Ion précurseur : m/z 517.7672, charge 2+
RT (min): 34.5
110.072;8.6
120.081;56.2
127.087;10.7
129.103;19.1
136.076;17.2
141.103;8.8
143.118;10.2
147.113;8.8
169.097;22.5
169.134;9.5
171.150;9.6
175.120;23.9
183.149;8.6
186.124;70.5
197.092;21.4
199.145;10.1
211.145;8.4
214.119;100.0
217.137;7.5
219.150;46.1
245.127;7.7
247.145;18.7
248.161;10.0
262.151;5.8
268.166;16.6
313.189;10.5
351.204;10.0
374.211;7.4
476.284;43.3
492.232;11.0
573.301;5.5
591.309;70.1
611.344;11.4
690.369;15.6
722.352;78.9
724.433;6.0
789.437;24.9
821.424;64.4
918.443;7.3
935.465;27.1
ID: VNVMDTLSR
Estimated probability: 0.99
Modified residues: none
Theoretical neutral mass: 1033.5226 Da
Matched intensity: 58%
Precursor neutral mass: 1033.520 Da
Order not fixed by the main ion series: T6-L7
Peak annotations: 175.120 y1 +R | 262.151 y2 +S | 476.284 y4 +TL | 591.309 y5 +D | 722.352 y6 +M | 821.424 y7 +V | 935.465 y8 +N | 214.119 b2 +VN | 313.189 b3 +V | 245.127 y2-NH3 | 573.301 y5-H2O | 918.443 y8-NH3 | 197.092 b2-NH3 | 186.124 a2

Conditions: Sample: Triticum aestivum. Recorded for this sample: material: protoplasts; genotype: transient expression of TaSGT1-GFP; treatment: bait TaSGT1-GFP; time: 16 h after transfection; extract: immunoprecipitation eluate. The sample was digested using trypsin. Precursors were fragmented using HCD.